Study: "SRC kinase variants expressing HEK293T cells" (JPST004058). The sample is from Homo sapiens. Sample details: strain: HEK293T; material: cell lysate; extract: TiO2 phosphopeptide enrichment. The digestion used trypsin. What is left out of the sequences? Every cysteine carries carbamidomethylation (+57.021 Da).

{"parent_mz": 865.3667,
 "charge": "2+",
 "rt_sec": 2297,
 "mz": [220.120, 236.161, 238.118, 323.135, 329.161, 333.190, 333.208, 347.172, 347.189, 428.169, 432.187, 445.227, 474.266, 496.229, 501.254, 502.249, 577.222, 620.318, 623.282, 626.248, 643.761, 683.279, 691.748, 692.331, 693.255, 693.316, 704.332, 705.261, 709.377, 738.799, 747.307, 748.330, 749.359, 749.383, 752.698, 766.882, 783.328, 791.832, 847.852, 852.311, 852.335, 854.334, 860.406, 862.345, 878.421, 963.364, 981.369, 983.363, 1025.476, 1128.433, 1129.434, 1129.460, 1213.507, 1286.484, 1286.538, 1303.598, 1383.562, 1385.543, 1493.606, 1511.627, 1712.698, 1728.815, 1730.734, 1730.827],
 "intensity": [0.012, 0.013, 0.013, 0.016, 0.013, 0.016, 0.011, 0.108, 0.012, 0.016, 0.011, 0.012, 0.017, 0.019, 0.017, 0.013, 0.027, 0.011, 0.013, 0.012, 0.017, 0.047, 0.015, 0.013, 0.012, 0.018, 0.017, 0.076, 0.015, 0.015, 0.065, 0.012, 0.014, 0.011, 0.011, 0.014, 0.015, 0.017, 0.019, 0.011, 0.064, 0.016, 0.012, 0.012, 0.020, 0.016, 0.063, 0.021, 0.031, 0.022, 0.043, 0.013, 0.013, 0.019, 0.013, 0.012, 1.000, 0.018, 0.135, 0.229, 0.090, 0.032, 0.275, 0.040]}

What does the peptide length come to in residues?
Residues: 14.

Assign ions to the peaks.
333.190 -> y3 +ASR, 705.261 -> y5 +EY[+79.9663], 852.335 -> y6 +F, 981.369 -> y7 +E, 1128.433 -> y8 +F, 643.761 -> y10++ +GT, 1383.562 -> y11 +P, 1511.627 -> y12 +Q, 791.832 -> y13++ +A, 347.172 -> b3 +FAQ, 501.254 -> b5 +PG, 749.359 -> b7 +TF, 878.421 -> b8 +E, 1025.476 -> b9 +F, 963.364 -> y7-H2O, 683.279 -> y11-H2O++, 1493.606 -> y12-H2O, 747.307 -> y12-H2O++, 783.328 -> y13-NH3++, 329.161 -> b3-H2O, 860.406 -> b8-H2O

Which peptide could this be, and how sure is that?
FAQPGTFEFEY[+79.9663]ASR
P(correct): 99%

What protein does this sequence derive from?
Paraspeckle component 1 (PSPC1, Q8WXF1), residues 265 to 278.

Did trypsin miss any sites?
None present.